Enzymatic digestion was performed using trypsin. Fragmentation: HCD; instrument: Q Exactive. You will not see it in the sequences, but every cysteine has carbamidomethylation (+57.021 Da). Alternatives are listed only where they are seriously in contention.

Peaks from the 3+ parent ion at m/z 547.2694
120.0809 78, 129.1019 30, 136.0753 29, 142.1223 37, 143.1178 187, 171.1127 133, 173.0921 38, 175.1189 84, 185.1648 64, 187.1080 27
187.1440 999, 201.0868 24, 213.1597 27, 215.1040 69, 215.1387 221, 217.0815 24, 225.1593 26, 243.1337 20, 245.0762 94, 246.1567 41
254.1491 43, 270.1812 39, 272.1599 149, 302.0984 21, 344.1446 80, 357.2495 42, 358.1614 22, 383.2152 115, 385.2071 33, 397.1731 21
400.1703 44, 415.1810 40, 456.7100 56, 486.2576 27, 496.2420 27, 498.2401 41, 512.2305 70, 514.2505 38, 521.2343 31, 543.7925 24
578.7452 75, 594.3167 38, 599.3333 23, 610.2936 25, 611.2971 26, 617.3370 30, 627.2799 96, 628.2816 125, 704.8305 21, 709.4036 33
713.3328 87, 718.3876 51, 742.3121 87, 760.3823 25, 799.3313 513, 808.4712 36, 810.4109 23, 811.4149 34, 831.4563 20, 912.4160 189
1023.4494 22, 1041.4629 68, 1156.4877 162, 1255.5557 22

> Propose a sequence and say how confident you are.
- TLGLVDELGDEDHAR | 99%

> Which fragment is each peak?
175.1189  y1 +R
246.1567  y2 +A
383.2152  y3 +H
498.2401  y4 +D
627.2799  y5 +E
742.3121  y6 +D
799.3313  y7 +G
400.1703  y7++
912.4160  y8 +L
456.7100  y8++
1041.4629  y9 +E
521.2343  y9++
1156.4877  y10 +D
578.7452  y10++
1255.5557  y11 +V
628.2816  y11++
713.3328  y13++ +GL
215.1387  b2 +TL
272.1599  b3 +G
599.3333  b6 +LVD
1023.4494  y9-H2O
512.2305  y9-H2O++
254.1491  b3-H2O
187.1440  a2
143.1178  internal LG-CO
171.1127  internal LG
185.1648  internal LV-CO
187.1080  internal VD-CO
213.1597  internal LV
215.1040  internal VD
217.0815  internal DE-CO
243.1337  internal EL
245.0762  internal DE
270.1812  internal GLV
302.0984  internal GDE
344.1446  internal VDE
358.1614  internal DEL
385.2071  internal GLVD
415.1810  internal DELG

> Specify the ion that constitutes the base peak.
The peak at m/z 187.1440 comes from a2, that is, the first 2 residues (TL), charge 1+, minus CO.

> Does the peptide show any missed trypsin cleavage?
No missed sites.

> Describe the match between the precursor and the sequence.
m/z (calc) = 547.2689; error = +0.9 ppm.